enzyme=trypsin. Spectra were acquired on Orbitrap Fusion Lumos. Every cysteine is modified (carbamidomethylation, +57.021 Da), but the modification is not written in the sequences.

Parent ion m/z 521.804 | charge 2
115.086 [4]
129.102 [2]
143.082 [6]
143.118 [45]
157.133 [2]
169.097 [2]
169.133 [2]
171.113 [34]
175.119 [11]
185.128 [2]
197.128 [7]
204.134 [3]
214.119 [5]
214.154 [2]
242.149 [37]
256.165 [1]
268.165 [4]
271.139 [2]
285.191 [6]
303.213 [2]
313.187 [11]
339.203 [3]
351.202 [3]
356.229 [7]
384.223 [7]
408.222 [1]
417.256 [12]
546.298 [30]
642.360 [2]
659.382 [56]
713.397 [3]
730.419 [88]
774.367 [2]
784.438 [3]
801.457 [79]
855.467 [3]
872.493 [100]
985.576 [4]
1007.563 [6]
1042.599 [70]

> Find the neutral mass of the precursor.
Take the m/z, subtract 1.00728, multiply what remains by 2, and you get 1041.593 Da.

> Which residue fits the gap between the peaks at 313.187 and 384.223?
The observed gap, 71.036, agrees with the residue mass of alanine (A), 71.037.

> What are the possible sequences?
GLAAALENKR
P(correct): 0.99

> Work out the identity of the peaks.
115.086  int. AA-CO
143.082  int. AA
143.118  a2
157.133  int. LA-CO
171.113  b2
175.119  y1
185.128  int. LA
214.119  int. AAA
214.154  a3
242.149  b3
256.165  int. LAA
285.191  a4
303.213  y2
313.187  b4
356.229  a5
384.223  b5
417.256  y3
546.298  y4
642.360  y5-NH3
659.382  y5
713.397  y6-NH3
730.419  y6
801.457  y7
855.467  y8-NH3
872.493  y8
985.576  y9
1042.599  p